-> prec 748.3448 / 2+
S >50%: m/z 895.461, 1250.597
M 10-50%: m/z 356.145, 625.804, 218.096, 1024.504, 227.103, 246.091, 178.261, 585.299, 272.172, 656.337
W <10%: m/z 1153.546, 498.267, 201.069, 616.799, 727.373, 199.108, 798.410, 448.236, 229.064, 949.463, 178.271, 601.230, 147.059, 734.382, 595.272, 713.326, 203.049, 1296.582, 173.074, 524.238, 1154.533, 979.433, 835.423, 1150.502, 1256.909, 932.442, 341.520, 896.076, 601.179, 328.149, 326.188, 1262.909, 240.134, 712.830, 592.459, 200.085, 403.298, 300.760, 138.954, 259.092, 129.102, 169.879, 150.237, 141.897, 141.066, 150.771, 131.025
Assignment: AC[Propionamide]PEEPAAASPEPR
Reliability: probable, 90%
Chemical formula: C62H98N18O23S
Calculated mass: 1494.6773 Da
Mass error: -1.5 ppm
Explained intensity: 79%
Bond coverage: 11 of 13
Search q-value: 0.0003
From protein: Kelch repeat and BTB domain containing 11 (KBTBD11, A0A2I3MDD5)
Location: 98-111
Observed mass: 1494.675 Da
Peak identities:
| m/z | ion |
|---|---|
| 199.108 | internal PE-CO |
| 218.096 | a2 |
| 227.103 | internal PE |
| 240.134 | internal PAA |
| 246.091 | b2 |
| 259.092 | internal EE |
| 272.172 | y2 |
| 356.145 | internal PEE |
| 448.236 | y9(2+) |
| 498.267 | y4 |
| 524.238 | internal PEEPA |
| 585.299 | y5 |
| 595.272 | internal PEEPAA |
| 601.230 | b5 |
| 616.799 | y12-H2O(2+) |
| 625.804 | y12(2+) |
| 656.337 | y6 |
| 712.830 | y13(2+) |
| 713.326 | y13(2+)+i |
| 727.373 | y7 |
| 798.410 | y8 |
| 895.461 | y9 |
| 1024.504 | y10 |
| 1153.546 | y11 |
| 1250.597 | y12 |

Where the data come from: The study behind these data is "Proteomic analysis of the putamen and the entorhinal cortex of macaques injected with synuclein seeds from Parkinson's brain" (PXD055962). The sample: organism: Papio (baboon). Enzymatic digestion was performed using trypsin. Instrument: Orbitrap Fusion Lumos; fragmentation: HCD.